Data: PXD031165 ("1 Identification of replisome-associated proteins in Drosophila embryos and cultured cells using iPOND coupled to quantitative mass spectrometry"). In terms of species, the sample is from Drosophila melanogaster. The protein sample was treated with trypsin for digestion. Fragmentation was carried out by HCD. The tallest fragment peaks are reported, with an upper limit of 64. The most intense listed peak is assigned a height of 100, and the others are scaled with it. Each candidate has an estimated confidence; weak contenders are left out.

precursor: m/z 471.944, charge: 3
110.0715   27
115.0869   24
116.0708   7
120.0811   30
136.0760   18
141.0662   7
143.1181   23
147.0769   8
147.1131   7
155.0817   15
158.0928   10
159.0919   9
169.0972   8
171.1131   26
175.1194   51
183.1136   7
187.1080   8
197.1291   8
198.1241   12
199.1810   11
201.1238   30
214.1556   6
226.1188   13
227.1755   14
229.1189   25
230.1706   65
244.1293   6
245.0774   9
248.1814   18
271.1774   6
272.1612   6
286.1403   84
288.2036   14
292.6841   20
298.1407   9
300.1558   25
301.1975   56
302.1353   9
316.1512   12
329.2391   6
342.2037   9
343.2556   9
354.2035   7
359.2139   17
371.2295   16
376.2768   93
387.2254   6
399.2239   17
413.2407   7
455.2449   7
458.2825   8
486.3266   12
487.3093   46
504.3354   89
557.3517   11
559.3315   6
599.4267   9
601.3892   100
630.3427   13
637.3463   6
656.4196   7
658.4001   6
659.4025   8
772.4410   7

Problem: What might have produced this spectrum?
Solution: VADLLSDVPQK(tmt)
Match confidence: 0.99

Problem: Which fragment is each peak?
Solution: a2 (143.12), b2 (171.11), int. LS-H2O (183.11), int. VP (197.13), int. PQ-CO (198.12), int. LL-CO (199.18), int. LS (201.12), int. PQ (226.12), int. LL (227.18), int. DL (229.12), whole tag (230.17), b3 (286.14), y3-NH3²⁺ (292.68), int. LSD-H2O (298.14), int. ADL (300.16), y3²⁺ (301.20), int. SDV (302.14), int. LSD (316.15), int. DLL (342.20), a4 (371.23), y1 (376.28), b4 (399.22), int. ADLL (413.24), y2-H2O (486.33), y2-NH3 (487.31), y2 (504.34), y3 (601.39)